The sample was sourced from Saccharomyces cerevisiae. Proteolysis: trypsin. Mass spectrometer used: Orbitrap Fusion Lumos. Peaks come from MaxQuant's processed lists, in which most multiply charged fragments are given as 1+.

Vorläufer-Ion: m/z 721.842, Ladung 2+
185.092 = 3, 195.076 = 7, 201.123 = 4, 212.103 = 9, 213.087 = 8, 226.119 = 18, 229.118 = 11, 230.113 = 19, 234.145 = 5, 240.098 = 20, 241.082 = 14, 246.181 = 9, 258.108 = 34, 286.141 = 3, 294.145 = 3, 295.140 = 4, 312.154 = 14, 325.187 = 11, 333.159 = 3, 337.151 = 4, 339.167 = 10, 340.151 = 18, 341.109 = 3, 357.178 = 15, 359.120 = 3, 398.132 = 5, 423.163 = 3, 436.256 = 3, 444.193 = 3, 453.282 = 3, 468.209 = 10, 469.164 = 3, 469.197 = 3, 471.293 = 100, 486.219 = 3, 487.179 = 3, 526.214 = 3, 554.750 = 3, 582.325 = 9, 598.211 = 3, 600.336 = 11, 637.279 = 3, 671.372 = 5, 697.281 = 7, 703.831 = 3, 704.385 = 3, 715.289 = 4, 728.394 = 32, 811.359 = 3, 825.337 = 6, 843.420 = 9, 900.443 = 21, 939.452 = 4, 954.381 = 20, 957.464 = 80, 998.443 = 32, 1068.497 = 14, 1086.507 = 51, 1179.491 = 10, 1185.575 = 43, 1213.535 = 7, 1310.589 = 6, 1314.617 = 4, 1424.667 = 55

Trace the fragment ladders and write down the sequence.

Neutral precursor mass: 1441.669 Da, from m/z 721.842 at charge 2+.

For the y series, read from the C-terminus and start from water plus a proton (19.018):
y2 246.181: +227.163 = a gap that may be K + V (this step gives no order)
y4 471.293: +225.112 = a gap that may be P + Q (this step gives no order)
y5 600.336: +129.043 = E
y6 671.372: +71.036 = A
y7 728.394: +57.022 = G
y8 843.420: +115.026 = D
y9 900.443: +57.023 = G
y10 957.464: +57.021 = G
y11 1086.507: +129.043 = E
y12 1185.575: +99.068 = V
y13 1314.617: +129.042 = E
Taking the last y ion from MH+ leaves 128.06 = Q

We read the b series from the N-terminus, starting from a proton (1.007):
b2 258.108: +257.101 = a gap that may be A + W, or E + Q (this step gives no order)
b3 357.178: +99.070 = V
b4 486.219: +129.041 = E
b 715.289: +229.070 = a gap that may be D + N (this step gives no order)

Reading, N- to C-terminus: QEVEGGDGAE[225.112 Da][227.163 Da] (unresolved stretches are given as masses).

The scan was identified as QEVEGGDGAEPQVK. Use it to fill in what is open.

The gap of 225.112 is PQ, calculated 225.111.
The gap of 227.163 is VK, calculated 227.163.
The peptide's calculated mass is 1441.669 Da.

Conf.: 0.99
Matched peaks:
201.123 → int EV-CO
226.119 → int PQ
229.118 → int EV
230.113 → a2
240.098 → b2-H2O
241.082 → b2-NH3
246.181 → y2
258.108 → b2
286.141 → int VEG
325.187 → int PQV
339.167 → b3-H2O
340.151 → b3-NH3
357.178 → b3
359.120 → int EGGD
453.282 → y4-H2O
468.209 → b4-H2O
469.197 → b4-NH3
471.293 → y4
486.219 → b4
526.214 → b5-NH3
582.325 → y5-H2O
600.336 → y5
671.372 → y6
697.281 → b7-H2O
715.289 → b7
728.394 → y7
825.337 → b9-H2O
843.420 → y8
900.443 → y9
939.452 → y10-H2O
954.381 → b10-H2O
957.464 → y10
1068.497 → y11-H2O
1086.507 → y11
1179.491 → b12-H2O
1185.575 → y12
1314.617 → y13